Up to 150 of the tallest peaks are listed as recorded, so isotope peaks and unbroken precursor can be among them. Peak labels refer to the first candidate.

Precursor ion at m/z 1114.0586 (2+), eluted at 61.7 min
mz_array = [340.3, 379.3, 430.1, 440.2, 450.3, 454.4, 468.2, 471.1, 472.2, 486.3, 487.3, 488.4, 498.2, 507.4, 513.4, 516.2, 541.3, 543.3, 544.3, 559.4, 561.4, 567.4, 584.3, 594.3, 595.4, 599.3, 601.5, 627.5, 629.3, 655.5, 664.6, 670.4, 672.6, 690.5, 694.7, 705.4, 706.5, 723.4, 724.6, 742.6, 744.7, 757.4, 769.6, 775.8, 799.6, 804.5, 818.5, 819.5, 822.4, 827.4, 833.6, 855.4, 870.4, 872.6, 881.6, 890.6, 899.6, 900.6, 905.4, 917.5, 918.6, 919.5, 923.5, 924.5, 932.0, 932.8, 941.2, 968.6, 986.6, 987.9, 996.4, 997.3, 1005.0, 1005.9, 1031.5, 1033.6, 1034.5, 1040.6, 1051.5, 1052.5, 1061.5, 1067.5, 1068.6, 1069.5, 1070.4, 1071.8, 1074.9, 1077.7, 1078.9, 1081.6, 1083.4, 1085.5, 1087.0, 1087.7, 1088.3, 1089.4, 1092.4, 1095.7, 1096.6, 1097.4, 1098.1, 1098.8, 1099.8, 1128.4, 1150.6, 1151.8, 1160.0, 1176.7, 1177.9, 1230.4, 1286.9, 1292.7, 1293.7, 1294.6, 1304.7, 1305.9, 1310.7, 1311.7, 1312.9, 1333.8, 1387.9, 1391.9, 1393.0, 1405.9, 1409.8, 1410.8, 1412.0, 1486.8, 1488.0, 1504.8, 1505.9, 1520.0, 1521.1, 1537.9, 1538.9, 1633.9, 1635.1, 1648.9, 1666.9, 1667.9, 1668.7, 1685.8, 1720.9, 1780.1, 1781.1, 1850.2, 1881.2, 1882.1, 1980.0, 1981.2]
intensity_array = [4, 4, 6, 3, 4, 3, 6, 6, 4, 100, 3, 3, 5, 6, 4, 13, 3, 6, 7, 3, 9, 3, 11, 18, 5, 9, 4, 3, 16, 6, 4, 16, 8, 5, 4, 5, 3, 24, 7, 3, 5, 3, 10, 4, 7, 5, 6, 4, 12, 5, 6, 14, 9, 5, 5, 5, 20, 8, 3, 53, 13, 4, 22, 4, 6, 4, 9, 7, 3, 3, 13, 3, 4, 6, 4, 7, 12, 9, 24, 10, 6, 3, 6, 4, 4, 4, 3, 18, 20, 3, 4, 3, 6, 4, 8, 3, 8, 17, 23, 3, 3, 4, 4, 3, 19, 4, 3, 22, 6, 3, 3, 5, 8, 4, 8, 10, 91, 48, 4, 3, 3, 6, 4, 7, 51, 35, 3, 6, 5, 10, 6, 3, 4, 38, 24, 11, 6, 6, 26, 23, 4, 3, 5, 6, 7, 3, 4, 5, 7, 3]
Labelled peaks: 379.3 is y_3+, 450.3 is y_4+, 507.4 is y_5+, 543.3 is b_5-H2O+, 544.3 is b_5-NH3+, 561.4 is b_5+, 594.3 is y_6+, 595.4 is y_6+ M+1, 690.5 is b_6+, 723.4 is y_7+, 769.6 is y_14++, 804.5 is y_8-H2O+, 818.5 is b_7+, 819.5 is b_7+ M+1, 822.4 is y_8+, 899.6 is b_8-H2O+, 917.5 is b_8+, 918.6 is b_8+ M+1, 923.5 is y_9+, 924.5 is y_9+ M+1, 941.2 is y_17++, 1033.6 is y_10-H2O+, 1034.5 is y_10-NH3+, 1040.6 is y_19++, 1051.5 is y_10+, 1052.5 is y_10+ M+1, 1077.7 is b_9+, 1150.6 is y_11+, 1176.7 is b_10+, 1292.7 is y_12-H2O+, 1293.7 is y_12-NH3+, 1294.6 is y_12-NH3+ M+1, 1304.7 is b_11+, 1310.7 is y_12+, 1311.7 is y_12+ M+1, 1409.8 is y_13+, 1410.8 is y_13+ M+1, 1486.8 is b_13-H2O+, 1504.8 is b_13+, 1505.9 is b_13+ M+1, 1537.9 is y_14+, 1538.9 is y_14+ M+1, 1633.9 is b_14+, 1635.1 is b_14+ M+1, 1648.9 is y_15-H2O+, 1666.9 is y_15+, 1667.9 is y_15+ M+1, 1720.9 is b_15+, 1980.0 is b_18+
Proposed peptides:
  FAQTLEKVC[+57.0215]VQTVESGAMTK 99%
Formula: C95H159N25O32S2; Explained intensity: 54%; Bonds covered: 16 of 19; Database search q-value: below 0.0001; Taxon: Mus musculus; Order not fixed by the main ion series: A2-Q3, T4-L5, T19-K20

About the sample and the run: Species sampled: Mus musculus. Proteins were proteolysed with trypsin. Instrument: LTQ Orbitrap Elite. MS2 resolution: low (0.5 m/z tolerance).